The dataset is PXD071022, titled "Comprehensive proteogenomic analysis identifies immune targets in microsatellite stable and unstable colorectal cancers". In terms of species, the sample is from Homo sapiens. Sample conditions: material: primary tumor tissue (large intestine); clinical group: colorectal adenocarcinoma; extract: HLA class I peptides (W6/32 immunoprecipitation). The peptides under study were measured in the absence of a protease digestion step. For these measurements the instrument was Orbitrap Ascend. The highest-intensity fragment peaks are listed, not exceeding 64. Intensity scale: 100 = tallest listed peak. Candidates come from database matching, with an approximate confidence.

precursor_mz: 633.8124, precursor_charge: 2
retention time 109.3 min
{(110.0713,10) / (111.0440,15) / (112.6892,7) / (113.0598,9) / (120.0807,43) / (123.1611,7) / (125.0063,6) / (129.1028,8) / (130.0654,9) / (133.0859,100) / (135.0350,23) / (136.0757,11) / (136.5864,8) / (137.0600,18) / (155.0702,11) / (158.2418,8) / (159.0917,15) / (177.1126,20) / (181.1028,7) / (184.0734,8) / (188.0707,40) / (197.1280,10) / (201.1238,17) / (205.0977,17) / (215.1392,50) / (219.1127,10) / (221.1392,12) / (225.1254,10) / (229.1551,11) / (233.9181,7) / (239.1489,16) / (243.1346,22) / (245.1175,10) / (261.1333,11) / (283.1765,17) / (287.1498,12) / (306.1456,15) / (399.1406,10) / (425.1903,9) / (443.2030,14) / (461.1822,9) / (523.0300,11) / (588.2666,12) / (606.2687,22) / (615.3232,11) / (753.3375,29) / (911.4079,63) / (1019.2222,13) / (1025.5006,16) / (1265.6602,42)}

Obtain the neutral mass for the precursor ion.
The expression (m/z − 1.00728) × 2 evaluates to 1265.610 Da.

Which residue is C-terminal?
That is tryptophan (W).

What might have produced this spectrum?
1. ELISAFYHTW 0.99

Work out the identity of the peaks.
  205.0977 y1
  306.1456 y2
  443.2030 y3
  606.2687 y4
  753.3375 y5
  911.4079 y7
  243.1346 b2
  425.1903 y3-18
  225.1254 b2-18
  215.1392 a2
  110.0713 immonium H
  120.0807 immonium F
  136.0757 immonium Y
  159.0917 immonium W